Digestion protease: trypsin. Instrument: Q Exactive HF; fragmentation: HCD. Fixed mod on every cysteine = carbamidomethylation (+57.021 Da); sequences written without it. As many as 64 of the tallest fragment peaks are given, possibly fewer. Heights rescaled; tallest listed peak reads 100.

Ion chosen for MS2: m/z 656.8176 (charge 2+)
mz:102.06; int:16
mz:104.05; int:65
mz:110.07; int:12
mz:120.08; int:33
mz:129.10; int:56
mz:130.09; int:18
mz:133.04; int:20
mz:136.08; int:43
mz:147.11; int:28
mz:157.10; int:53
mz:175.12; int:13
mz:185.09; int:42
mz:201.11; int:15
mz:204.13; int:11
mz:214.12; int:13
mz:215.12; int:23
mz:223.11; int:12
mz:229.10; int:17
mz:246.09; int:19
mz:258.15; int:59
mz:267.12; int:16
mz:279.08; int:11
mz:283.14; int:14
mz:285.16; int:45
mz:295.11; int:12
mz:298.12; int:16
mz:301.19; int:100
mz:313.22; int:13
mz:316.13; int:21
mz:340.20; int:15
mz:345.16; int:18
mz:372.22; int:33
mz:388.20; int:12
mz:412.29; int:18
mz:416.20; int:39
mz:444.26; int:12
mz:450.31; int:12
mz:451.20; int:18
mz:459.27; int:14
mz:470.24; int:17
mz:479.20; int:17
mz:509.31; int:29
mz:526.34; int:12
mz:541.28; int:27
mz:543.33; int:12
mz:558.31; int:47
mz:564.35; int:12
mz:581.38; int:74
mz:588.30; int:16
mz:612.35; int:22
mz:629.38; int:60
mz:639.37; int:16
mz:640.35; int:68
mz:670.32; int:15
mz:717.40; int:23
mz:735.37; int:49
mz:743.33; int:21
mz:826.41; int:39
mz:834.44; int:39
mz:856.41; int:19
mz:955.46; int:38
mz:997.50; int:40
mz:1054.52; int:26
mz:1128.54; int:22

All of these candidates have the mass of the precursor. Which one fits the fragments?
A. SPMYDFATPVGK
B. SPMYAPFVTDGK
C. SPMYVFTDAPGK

SPMYVFTDAPGK, choice C.

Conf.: 0.99
Fragment annotation:
M immonium 104.05
F immonium 120.08
y1-H2O 129.10
y1-NH3 130.09
Y immonium 136.08
y1 147.11
a2 157.10
b2 185.09
y2 204.13
b3-H2O 298.12
y3 301.19
b3 316.13
y4 372.22
a4 451.20
b4 479.20
y6 588.30
y7 735.37
y8 834.44
y9 997.50
y10 1128.54